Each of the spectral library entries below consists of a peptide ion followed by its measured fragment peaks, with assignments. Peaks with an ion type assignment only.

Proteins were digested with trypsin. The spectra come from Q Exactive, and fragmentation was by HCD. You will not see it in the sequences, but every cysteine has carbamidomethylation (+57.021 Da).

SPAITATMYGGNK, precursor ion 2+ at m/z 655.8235
129.103	145	y1-H2O
130.086	56	y1-NH3
136.076	114	immonium Y
141.103	34	internal PA-CO
147.113	92	y1
157.097	313	a2
157.134	71	internal AI-CO
169.097	169	internal PA
185.093	462	b2
185.129	35	internal AI
228.136	24	a3
238.120	90	b3-H2O
256.130	999	b3
282.182	37	internal PAI
341.221	199	a4
369.216	94	b4
375.201	176	y4
452.254	31	b5-H2O
470.255	25	b5
521.238	30	y5-NH3
538.264	179	y5
612.305	33	y12(2+)
669.305	119	y6
770.348	195	y7
841.387	270	y8
924.425	42	y9-H2O
925.414	35	y9-NH3
942.435	822	y9
1055.524	266	y10
1126.554	193	y11
Reliability: 99%

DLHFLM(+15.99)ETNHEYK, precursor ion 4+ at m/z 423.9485
102.055	175	immonium E
104.053	174	immonium M
110.072	836	immonium H
120.081	999	immonium F
129.103	733	y1-H2O
130.087	431	y1-NH3
136.076	467	immonium Y
147.113	593	y1
201.124	486	a2
310.177	248	y2
366.178	241	b3
451.705	182	b7(2+)
502.229	102	b8(2+)
513.242	142	b4
626.336	119	b5
Reliability: 99%